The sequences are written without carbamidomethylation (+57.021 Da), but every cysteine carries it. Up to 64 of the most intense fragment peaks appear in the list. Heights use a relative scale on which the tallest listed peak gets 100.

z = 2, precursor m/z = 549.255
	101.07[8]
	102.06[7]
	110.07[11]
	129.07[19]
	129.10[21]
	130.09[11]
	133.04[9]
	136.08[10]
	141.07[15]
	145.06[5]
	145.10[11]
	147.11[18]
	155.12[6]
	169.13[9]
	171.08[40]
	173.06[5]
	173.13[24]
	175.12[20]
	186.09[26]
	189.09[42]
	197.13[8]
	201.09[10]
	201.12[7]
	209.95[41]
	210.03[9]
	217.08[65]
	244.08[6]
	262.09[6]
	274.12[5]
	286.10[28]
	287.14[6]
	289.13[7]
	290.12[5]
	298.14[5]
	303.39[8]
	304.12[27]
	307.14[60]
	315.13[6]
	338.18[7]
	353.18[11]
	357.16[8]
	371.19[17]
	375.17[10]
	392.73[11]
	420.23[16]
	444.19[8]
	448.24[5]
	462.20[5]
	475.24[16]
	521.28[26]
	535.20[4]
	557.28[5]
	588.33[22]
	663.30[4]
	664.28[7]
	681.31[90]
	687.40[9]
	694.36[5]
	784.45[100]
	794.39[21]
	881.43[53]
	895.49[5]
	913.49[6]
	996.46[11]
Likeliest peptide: TDSICTICK 99%
Modifications: only the fixed ones | Molecular formula: C43H76N12O17S2 | Explained intensity: 54% | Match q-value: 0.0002 | Source protein: BcDNA.GH08312 (Sap-r, Q9Y125) | Protein positions: 68-76 | Specificity: one end was not made by the enzyme | Residues the ladder does not order: none
Annotation:
y1	147.11
y2	307.14
y3	420.23
y4	521.28
y5	681.31
y6	794.39
y7	881.43
y8	996.46
b2	217.08
b3	304.12
y1-H2O	129.10
y1-NH3	130.09
y2-H2O	289.13
y2-NH3	290.12
y5-H2O	663.30
y5-NH3	664.28
b3-H2O	286.10
a2	189.09
SI-CO internal	173.13
SI internal	201.12
CT-H2O internal	244.08
CT internal	262.09
IC internal	274.12
ICT-H2O internal	357.16
ICT internal	375.17
SICT internal	462.20
CTIC internal	535.20
imm. C(cam)	133.04

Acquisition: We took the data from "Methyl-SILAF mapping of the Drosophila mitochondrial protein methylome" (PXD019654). The sample was obtained from Drosophila melanogaster. enzyme=trypsin. These are HCD spectra.